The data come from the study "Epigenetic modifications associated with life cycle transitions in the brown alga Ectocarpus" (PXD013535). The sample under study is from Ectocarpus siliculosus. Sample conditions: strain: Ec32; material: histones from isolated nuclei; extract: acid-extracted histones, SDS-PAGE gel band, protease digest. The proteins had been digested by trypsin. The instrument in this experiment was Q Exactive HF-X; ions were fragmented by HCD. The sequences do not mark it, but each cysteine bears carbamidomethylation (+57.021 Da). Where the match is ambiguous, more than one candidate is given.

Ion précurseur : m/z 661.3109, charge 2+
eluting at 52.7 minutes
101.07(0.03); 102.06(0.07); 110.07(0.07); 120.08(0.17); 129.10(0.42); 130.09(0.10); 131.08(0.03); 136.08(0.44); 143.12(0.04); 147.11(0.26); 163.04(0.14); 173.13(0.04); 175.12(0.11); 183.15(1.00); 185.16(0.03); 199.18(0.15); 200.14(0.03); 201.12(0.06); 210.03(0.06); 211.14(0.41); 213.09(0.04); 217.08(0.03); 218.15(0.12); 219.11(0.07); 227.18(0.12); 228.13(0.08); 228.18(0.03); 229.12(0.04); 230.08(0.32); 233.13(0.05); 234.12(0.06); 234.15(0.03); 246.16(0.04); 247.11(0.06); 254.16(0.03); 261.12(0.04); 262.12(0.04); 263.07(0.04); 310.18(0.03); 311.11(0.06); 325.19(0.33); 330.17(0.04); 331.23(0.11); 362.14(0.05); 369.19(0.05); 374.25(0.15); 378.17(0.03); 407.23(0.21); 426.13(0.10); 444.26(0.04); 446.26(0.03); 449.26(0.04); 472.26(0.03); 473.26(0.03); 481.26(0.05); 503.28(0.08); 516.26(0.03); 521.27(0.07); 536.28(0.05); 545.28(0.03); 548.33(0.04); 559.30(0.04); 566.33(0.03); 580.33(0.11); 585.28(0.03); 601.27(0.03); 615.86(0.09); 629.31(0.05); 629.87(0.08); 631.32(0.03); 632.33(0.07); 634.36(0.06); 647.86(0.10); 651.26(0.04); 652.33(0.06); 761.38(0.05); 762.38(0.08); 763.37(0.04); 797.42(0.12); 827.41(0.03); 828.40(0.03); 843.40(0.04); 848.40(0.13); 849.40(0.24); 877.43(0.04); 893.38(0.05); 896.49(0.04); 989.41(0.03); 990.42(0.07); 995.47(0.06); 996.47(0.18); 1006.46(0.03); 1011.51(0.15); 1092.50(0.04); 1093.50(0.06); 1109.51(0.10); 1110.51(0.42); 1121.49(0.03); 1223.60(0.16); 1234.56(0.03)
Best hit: YM[Oxidation]DVYLNPYK [0.99]
Precursor error: +0.9 ppm
Matched intensity: 23%
Source protein: Acetyl-coenzyme A synthetase (Esi_0014_0168, D8LF03)
Protein positions: 518-527
Precursor neutral mass: 1320.607 Da
Order taken from the database: Y1-M2
Assignments:
mz,ion
147.11,y1
310.18,y2
407.23,y3
521.27,y4
634.36,y5
797.42,y6
896.49,y7
1011.51,y8
311.11,b2
426.13,b3
129.10,y1-H2O
130.09,y1-NH3
247.11,b2-CH4SO
362.14,b3-CH4SO
629.31,parent-CH4SO 2+
136.08,Y immonium